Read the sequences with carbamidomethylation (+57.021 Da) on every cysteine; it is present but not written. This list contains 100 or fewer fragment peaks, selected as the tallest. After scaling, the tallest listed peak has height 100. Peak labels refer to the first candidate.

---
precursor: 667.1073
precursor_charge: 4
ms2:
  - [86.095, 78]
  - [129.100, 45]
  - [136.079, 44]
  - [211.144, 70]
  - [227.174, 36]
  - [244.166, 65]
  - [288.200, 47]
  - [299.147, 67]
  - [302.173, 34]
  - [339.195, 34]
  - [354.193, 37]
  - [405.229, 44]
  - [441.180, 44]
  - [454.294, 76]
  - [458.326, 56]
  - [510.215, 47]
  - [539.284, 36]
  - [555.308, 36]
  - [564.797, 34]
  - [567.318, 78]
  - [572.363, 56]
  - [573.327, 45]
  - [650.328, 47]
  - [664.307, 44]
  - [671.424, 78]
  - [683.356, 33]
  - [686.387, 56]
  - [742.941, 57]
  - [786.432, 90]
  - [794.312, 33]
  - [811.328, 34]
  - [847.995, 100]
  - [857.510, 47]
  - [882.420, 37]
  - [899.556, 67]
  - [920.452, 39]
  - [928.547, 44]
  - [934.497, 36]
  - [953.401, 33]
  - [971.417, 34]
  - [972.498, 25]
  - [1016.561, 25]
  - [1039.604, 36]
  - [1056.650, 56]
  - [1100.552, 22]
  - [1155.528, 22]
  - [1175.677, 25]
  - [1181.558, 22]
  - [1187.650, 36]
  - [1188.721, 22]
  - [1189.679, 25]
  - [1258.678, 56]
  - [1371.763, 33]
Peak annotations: 244.166 y2 +PK, 454.294 y4 +PL, 857.510 y7 +FQK, 928.547 y8 +A, 1187.650 y10 +MQ, 1258.678 y11 +A, 1371.763 y12 +L, 686.387 y12^2, 742.941 y13^2 +L, 847.995 y15^2 +PL, 441.180 b3 +YYN, 971.417 b8, 1181.558 b10 +PL, 129.100 y1-18, 1039.604 y9-17, 811.328 b6-18, 953.401 b8-18, 86.095 imm L/I
Candidates, best first:
  YYNWTTAAPLLLAMQAFQKPLPK 0.90
Molecular formula: C128H193N29O31S | Matched intensity: 37% | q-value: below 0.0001 | From protein: Phosphatidate phosphatase LPIN1 (LPIN1, Q14693) | Organism: Homo sapiens | Order not shown by the fragments: Y1-N3, W4-A8, P9-L10, M14-Q15, F17-K19, P20-L21, P22-K23

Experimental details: The sample was sourced from Homo sapiens. Cleavage enzyme: trypsin. MS instrument: TripleTOF 5600.